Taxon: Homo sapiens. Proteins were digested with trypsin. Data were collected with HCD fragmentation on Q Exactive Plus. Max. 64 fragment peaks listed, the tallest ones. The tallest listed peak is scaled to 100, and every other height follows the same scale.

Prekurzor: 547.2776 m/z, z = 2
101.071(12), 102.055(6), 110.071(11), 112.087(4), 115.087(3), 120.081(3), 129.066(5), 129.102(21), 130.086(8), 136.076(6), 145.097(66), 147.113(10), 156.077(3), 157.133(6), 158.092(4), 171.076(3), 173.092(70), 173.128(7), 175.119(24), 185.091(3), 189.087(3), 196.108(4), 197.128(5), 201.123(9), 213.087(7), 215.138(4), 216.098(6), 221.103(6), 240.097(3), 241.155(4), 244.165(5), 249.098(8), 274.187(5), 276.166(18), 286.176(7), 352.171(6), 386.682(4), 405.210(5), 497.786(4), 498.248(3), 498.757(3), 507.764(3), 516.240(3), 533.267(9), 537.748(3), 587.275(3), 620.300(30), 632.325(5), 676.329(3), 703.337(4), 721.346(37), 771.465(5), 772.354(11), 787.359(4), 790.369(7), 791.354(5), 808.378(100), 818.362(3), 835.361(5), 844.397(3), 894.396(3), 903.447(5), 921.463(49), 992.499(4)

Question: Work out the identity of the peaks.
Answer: 101.071 imm Q, 102.055 imm E, 112.087 imm R-NH3, 145.097 a2, 158.092 y1-NH3, 171.076 int(ST-H2O), 173.092 b2, 173.128 int(LS-CO), 175.119 y1, 189.087 int(ST), 201.123 int(LS), 216.098 int(SQ), 276.166 y2, 286.176 b3, 352.171 y6-H2O++, 405.210 y3, 516.240 y4-NH3, 533.267 y4, 620.300 y5, 703.337 y6-H2O, 721.346 y6, 790.369 y7-H2O, 791.354 y7-NH3, 808.378 y7, 903.447 y8-H2O, 921.463 y8, 992.499 y9

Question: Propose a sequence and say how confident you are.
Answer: TALSTSQETR (99%)

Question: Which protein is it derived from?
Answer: Single-minded homolog 2 (SIM2, Q14190), residues 358 to 367.

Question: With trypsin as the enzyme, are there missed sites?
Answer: None present.